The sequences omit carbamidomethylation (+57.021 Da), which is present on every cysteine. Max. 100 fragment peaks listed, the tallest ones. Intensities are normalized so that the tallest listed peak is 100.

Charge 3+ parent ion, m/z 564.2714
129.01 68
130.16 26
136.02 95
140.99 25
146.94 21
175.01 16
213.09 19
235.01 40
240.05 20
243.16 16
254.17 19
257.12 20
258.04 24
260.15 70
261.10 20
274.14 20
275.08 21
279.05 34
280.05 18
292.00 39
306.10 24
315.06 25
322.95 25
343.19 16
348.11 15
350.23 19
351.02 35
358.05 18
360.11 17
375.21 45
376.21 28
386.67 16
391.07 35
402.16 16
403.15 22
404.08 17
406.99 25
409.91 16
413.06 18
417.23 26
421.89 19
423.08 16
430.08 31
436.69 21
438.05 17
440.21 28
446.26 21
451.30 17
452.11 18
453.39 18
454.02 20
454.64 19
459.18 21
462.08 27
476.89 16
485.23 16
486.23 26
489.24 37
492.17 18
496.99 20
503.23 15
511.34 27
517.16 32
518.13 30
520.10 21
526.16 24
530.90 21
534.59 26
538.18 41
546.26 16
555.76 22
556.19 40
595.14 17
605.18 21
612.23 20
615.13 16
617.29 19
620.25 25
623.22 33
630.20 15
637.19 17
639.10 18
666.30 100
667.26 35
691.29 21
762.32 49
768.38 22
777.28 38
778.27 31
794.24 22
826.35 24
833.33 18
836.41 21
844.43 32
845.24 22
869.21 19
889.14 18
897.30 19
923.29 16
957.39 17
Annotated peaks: 129.01 [y1-H2O], 136.02 [immonium Y], 243.16 [y2-NH3], 260.15 [y2], 274.14 [b2-H2O], 275.08 [b2-NH3], 292.00 [b2], 375.21 [y3], 526.16 [b4], 538.18 [y4], 666.30 [y6], 667.26 [y6 iso1], 768.38 [b6], 897.30 [b7]
Proposed peptide: YKSM[Oxidation]LEEQGAYDIK
Confidence: 0.99
Runners-up: none in contention
PTMs: oxidation on M4; Monoisotopic mass: 1689.7920 Da; Precursor error: +0.2 ppm; Explained intensity: 24%; Bonds covered: 8 of 13; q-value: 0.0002; Protein: Small ribosomal subunit protein bS6 (rpsF, Q10XV0); Organism: Trichodesmium erythraeum

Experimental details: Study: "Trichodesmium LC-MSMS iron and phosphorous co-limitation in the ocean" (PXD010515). Origin (species): Trichodesmium erythraeum IMS101. The sample: strain: IMS101. Proteins were proteolysed with trypsin. Measurements were performed with Orbitrap Fusion as the instrument. Low-resolution MS/MS; allow 0.5 m/z on fragment masses.